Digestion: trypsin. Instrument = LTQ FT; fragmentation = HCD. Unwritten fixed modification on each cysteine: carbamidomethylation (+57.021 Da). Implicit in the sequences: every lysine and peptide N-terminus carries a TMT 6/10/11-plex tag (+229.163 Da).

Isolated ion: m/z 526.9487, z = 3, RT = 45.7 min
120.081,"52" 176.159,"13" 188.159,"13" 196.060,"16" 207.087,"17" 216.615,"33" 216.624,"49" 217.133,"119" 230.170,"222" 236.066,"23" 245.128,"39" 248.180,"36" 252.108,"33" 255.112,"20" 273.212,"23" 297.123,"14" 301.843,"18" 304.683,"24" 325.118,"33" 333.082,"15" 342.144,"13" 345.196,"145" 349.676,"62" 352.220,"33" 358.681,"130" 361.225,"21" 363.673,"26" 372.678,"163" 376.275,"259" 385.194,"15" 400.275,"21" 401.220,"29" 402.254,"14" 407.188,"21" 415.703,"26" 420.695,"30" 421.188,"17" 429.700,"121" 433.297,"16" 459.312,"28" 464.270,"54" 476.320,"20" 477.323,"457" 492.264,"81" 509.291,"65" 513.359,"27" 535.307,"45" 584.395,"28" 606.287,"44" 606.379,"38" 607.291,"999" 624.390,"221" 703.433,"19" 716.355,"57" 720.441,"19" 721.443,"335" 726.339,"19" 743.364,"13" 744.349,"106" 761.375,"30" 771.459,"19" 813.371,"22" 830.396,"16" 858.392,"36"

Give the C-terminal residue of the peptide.
It is lysine (K).

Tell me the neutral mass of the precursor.
1577.824 Da, the result of (m/z minus 1.00728) times 3.

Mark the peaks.
120.081 (imm. F), 217.133 (int(PF-CO)), 230.170 (tag ion), 245.128 (int(PF)), 252.108 (int(HN)), 345.196 (b1), 352.220 (y4-H2O^2+), 361.225 (y4^2+), 363.673 (b4-H2O^2+), 372.678 (b4^2+), 376.275 (y1), 420.695 (b5-H2O^2+), 421.188 (b5-NH3^2+), 429.700 (b5^2+), 459.312 (y2-H2O), 464.270 (a2), 477.323 (y2), 492.264 (b2), 606.379 (y3-H2O), 607.291 (b3), 624.390 (y3), 703.433 (y4-H2O), 716.355 (a4), 721.443 (y4), 726.339 (b4-H2O), 744.349 (b4), 830.396 (a5), 858.392 (b5)

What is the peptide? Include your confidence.
DFN(+0.98)HNPFTK [99%]

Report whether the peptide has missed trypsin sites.
None.

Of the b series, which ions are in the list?
b1, b2, b3, b4 and b5.

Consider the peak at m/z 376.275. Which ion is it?
The m/z 376.275 peak is y1, meaning the last residue (K), charge 1+.

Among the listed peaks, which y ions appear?
y1, y2, y3 and y4.